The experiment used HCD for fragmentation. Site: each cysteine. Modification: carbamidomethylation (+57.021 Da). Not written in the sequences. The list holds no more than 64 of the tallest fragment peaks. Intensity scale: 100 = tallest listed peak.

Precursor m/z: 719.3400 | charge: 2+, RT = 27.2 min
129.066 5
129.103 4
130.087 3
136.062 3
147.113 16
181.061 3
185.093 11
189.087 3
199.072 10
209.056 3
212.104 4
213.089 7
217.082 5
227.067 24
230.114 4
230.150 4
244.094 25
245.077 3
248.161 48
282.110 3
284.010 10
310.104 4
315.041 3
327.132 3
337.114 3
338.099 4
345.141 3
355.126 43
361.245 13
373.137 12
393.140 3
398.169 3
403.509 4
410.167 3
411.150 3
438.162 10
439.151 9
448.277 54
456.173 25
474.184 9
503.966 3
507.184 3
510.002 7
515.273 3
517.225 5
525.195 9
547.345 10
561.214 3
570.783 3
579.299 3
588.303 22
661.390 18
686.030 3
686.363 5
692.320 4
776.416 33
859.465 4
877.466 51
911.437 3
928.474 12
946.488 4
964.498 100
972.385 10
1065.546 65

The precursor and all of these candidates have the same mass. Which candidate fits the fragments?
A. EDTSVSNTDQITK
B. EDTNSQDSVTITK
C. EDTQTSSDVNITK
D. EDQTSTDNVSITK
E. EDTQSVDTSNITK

(D)
The b and y ion matches total 4 for A, 4 for B, 7 for C, 14 for D and 8 for E.

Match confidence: very strong
Peaks accounted for: 964.498: y9, 1065.546: y10, 448.277: y4, 877.466: y8, 248.161: y2, 355.126: b3-18, 776.416: y7, 244.094: int(DQ), 456.173: b4-18, 227.067: b2-18, 588.303: y11-18(2+), 661.390: y6, 147.113: y1, 361.245: y3, 373.137: b3, 547.345: y5, 972.385: b9-18, 474.184: b4, 217.082: a2, 230.150: y2-18, 212.104: int(QT-18), 946.488: y9-18, 129.103: y1-18, 230.114: int(QT), 245.077: b2, 345.141: a3, 130.087: y1-17, 561.214: b5, 189.087: int(TS)